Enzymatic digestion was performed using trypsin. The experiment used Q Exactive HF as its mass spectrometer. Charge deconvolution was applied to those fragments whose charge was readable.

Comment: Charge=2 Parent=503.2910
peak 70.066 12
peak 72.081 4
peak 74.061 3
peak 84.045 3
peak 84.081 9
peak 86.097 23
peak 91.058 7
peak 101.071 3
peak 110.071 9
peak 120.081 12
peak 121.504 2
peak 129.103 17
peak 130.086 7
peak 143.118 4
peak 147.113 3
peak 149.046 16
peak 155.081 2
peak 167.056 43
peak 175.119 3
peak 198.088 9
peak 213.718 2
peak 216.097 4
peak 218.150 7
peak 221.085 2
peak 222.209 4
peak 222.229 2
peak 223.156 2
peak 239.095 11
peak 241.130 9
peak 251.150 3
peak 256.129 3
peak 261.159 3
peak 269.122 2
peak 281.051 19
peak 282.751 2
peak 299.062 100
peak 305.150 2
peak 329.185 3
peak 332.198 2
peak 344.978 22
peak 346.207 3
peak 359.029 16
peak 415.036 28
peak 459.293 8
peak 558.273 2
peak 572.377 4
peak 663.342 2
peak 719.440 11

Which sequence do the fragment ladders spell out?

The uncharged mass of the precursor at m/z 503.2910 (2+) is 1004.567 Da.

y series (read from the C-terminus; start 19.018, water plus a proton):
y1 147.113: +128.095 = K
y2 218.150: +71.037 = A
y3 346.207: +128.057 = Q
y4 459.293: +113.086 = L/I
y5 572.377: +113.084 = L/I
y6 719.440: +147.063 = F
From the last y ion to the intact peptide (MH+): 286.13 = a gap of unknown composition

Sequence with mass gaps: (286.13 Da)FLLQAK. L = Leu or Ile.

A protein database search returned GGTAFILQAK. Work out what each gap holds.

Gap 286.13 -> GGTA (286.128)
Its calculated mass is 1004.565 Da, and the precursor gives 1004.567.

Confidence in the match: 0.99
What each peak is: imm T (74.061) | imm Q-NH3 (84.045) | imm K-NH3 (84.081) | imm L/I (86.097) | imm Q (101.071) | imm F (120.081) | y1-H2O (129.103) | y1-NH3 (130.086) | y1 (147.113) | b3-H2O (198.088) | b3 (216.097) | y2 (218.150) | b4-H2O (269.122) | y3-NH3 (329.185) | int. AFI (332.198) | y3 (346.207) | y4 (459.293) | y5 (572.377) | y6 (719.440)